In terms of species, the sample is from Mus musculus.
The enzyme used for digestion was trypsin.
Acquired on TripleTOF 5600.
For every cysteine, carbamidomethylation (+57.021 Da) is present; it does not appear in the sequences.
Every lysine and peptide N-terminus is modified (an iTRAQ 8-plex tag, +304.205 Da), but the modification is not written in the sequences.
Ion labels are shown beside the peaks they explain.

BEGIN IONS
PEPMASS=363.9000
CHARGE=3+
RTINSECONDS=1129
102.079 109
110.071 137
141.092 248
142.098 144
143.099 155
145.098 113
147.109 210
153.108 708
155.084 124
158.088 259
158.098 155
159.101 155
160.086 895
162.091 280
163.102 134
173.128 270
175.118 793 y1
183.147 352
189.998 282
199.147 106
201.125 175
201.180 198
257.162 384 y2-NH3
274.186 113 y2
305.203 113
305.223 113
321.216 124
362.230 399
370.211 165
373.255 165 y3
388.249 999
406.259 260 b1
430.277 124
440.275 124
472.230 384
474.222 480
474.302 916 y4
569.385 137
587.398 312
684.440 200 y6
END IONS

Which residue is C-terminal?
Arginine (R)

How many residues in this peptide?
Number of residues: 7.

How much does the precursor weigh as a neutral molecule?
1088.678 Da; that is (m/z − 1.00728) times 3.

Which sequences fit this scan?
TPITVVR (0.99)